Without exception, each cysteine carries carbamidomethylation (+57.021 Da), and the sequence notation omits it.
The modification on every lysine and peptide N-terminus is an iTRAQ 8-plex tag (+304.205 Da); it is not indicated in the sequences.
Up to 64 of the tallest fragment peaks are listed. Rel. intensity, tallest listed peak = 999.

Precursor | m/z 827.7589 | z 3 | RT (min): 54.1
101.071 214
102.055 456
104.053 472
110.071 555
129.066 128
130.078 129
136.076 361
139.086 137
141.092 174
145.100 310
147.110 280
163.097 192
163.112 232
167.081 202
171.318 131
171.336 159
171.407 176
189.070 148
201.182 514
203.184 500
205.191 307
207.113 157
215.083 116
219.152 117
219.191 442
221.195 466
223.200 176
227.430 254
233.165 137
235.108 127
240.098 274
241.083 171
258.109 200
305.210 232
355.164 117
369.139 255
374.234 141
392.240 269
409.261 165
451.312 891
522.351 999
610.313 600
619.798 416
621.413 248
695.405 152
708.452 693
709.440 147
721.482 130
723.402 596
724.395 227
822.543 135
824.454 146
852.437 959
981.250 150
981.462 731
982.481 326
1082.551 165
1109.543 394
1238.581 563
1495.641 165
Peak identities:
* 522.351 = y(2)+
* 852.437 = b(4)+
* 451.312 = y(1)+
* 708.452 = y(4)+
* 610.313 = b(2)+
* 723.402 = b(3)+
* 1238.581 = b(7)+
* 104.053 = imm M
* 102.055 = imm E
* 1109.543 = b(6)+
* 392.240 = b(1)+
* 621.413 = y(3)+
* 305.210 = whole tag
* 101.071 = imm Q
* 1495.641 = b(10)-H2O+
* 695.405 = a(3)+
Assignment: SW(+31.99)IEEQEMGSFLSVAK (good)
Mods: dioxidation on W2 | Elemental formula: C96[13C]14H173N25[15N]2O35S | Calculated monoisotopic mass: 2480.2718 Da | Mass error: -6.8 ppm | Share of listed intensity explained: 43% | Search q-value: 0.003 | Source protein: Cytosol aminopeptidase (LAP3, A0A452DVV1) | Location: 238-253 | Taxon: Capra hircus | Order not shown by the fragments: E5-Q6, M8-L12

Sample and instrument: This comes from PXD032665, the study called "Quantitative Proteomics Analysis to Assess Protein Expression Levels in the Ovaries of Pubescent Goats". Species sampled: Capra hircus. Proteins were proteolysed with trypsin. Acquisition instrument: Q Exactive HF.